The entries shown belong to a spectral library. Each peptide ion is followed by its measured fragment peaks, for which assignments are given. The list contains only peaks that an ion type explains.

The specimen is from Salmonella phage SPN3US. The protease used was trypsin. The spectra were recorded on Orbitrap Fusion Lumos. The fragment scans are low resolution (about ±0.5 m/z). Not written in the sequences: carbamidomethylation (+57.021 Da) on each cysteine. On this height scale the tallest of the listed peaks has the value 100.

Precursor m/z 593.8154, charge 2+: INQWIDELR
157.19[20%] y1-18
159.15[21%] imm. W
175.22[19%] y1
211.25[16%] b2-17
228.21[13%] b2
288.31[15%] y2
356.27[14%] b3
416.35[21%] y6^2
532.32[20%] y4
645.40[100%] y5
831.48[33%] y6
959.46[14%] y7
Match probability: 99%

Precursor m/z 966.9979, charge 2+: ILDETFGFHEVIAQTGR
110.13[43%] imm. H
120.03[34%] imm. F
199.24[68%] a2
227.12[80%] b2
342.20[31%] b3
428.22[25%] y8-18^2
443.22[35%] a4 or y4-18
461.23[30%] y4
471.20[36%] b4
505.65[28%] y9^2
532.27[77%] y5
572.41[25%] b5
645.32[49%] y6
681.36[24%] y12^2
731.88[31%] y13^2
744.34[75%] y7
873.47[63%] y8
958.06[51%] p-18^2
1010.47[100%] y9
1214.50[70%] y11
Match probability: 99%